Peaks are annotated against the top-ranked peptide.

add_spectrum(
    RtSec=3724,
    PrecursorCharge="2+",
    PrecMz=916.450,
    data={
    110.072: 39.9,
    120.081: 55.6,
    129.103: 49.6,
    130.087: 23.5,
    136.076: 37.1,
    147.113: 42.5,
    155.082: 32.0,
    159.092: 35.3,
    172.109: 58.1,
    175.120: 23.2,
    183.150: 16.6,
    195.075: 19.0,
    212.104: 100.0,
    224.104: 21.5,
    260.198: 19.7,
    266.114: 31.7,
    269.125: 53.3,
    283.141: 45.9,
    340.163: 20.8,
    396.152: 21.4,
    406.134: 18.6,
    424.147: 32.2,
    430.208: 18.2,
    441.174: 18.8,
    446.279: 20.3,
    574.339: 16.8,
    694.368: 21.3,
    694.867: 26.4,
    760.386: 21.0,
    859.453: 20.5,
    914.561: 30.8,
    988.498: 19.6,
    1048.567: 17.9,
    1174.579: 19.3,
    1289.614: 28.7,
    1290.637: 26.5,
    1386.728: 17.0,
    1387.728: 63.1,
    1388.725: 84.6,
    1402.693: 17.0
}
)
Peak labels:
147.113 → y1 +K
760.386 → y6
859.453 → y7 +V
988.498 → y8 +E
1174.579 → y9 +W
1289.614 → y10 +D
1402.693 → y11 +L
212.104 → b2 +NP
283.141 → b3 +A
430.208 → b4 +F
129.103 → y1-H2O
130.087 → y1-NH3
195.075 → b2-NH3
266.114 → b3-NH3
120.081 → Imm-F
159.092 → Imm-W
Shortlist:
1. NPAFLDWEVNEQLEK - confident, 98%
Elemental formula: C83H122N20O27 | Calculated monoisotopic mass: 1830.8788 Da | Backbone bonds with an ion: 9 of 14 | Precursor neutral mass: 1830.885 Da | Order taken from the database: N1-P2, N10-E14

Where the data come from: The protease used was trypsin. Fragmentation | HCD.